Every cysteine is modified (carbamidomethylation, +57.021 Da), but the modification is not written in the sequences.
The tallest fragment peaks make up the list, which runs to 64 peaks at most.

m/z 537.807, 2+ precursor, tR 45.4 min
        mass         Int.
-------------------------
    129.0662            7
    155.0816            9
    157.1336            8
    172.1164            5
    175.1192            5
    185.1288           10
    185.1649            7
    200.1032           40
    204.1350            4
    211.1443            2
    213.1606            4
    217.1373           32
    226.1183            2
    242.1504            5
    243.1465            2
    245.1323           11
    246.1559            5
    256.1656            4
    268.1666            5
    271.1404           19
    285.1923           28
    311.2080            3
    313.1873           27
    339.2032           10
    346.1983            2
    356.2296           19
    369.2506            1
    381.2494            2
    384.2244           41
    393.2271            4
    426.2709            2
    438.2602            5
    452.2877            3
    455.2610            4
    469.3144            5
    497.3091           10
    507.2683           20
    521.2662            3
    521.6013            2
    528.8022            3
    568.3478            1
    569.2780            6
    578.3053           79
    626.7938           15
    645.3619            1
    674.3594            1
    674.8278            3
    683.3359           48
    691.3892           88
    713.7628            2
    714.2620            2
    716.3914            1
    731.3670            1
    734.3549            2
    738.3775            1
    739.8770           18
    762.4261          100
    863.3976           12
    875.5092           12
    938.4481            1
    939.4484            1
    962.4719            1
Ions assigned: 129.0662 -> b2, 157.1336 -> internal AL-28, 175.1192 -> y1, 185.1288 -> internal AL, 200.1032 -> b3, 242.1504 -> internal GAL, 246.1559 -> y2, 256.1656 -> internal ALA, 285.1923 -> a4, 313.1873 -> b4, 346.1983 -> y6^2+, 356.2296 -> a5, 369.2506 -> internal ALAI, 384.2244 -> b5, 393.2271 -> y3, 438.2602 -> y8^2+, 469.3144 -> a6, 497.3091 -> b6, 507.2683 -> y4, 528.8022 -> precursor-18^2+, 568.3478 -> b7, 578.3053 -> y5, 674.3594 -> y6-17, 691.3892 -> y6, 762.4261 -> y7, 875.5092 -> y8
ID: AGALAIANFAR (prob. 0.99)
Modified residues: none
Chemical formula: C48H79N15O13
Calculated monoisotopic mass: 1073.5982 Da
Bond coverage: 9 of 10
Species: Homo sapiens
Neutral mass: 1073.599 Da

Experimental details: The biological material was derived from Homo sapiens. Precursors were fragmented using HCD.